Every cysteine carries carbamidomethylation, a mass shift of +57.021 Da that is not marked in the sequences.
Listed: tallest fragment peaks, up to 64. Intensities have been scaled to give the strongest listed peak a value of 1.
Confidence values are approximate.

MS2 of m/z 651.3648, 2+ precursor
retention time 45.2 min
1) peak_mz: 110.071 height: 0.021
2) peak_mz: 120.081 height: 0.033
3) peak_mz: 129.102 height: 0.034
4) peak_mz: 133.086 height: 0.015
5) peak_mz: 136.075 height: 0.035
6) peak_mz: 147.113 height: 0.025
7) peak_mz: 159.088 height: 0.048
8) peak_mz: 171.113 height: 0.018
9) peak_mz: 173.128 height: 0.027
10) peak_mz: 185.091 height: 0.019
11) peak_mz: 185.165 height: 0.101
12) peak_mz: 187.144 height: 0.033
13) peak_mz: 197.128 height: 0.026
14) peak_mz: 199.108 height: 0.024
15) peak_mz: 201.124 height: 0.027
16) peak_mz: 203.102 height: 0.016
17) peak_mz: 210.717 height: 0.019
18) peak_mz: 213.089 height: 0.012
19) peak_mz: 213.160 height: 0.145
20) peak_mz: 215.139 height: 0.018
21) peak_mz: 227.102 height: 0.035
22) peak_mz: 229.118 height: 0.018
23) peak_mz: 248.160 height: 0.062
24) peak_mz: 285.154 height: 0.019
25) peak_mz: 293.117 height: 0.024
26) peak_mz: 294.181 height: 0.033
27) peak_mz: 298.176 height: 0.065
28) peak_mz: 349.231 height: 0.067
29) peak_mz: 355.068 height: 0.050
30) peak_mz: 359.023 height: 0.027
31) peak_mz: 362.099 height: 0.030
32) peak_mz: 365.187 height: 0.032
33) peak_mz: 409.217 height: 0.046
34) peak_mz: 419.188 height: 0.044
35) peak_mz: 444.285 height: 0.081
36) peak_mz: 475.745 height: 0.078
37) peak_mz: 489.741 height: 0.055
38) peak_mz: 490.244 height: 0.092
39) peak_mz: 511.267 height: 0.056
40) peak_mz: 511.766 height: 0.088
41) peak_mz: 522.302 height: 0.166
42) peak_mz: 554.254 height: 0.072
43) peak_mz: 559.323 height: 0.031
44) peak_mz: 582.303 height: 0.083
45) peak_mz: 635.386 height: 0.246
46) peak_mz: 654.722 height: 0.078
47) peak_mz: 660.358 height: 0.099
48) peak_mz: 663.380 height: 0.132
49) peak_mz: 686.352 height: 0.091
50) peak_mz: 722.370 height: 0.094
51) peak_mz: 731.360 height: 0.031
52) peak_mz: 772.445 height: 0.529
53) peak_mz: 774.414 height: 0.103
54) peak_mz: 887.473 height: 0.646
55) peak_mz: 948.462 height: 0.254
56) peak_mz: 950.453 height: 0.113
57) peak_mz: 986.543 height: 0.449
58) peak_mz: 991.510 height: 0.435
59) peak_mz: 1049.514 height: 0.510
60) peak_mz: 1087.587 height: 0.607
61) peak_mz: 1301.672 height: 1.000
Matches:
  LTTVDHLLFSR (0.99)
Theoretical neutral mass: 1300.7139 Da; Matched intensity: 39%; Order not fixed by the main ion series: L1-T2, F9-R11
Labelled peaks:
409.217 y(3) +FSR
522.302 y(4) +L
635.386 y(5) +L
772.445 y(6) +H
887.473 y(7) +D
986.543 y(8) +V
1087.587 y(9) +T
215.139 b(2) +LT
197.128 b(2)-18
298.176 b(3)-18
187.144 a(2)
110.071 Imm-H
120.081 Imm-F

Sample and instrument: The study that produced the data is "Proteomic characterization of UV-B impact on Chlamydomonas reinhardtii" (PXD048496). Sample origin: Chlamydomonas reinhardtii. The sample: material: cells, membrane-enriched pellet; treatment: UV-B; time: 16 h; medium: High Salt Medium. The digestion used trypsin. Instrument used: Q Exactive HF.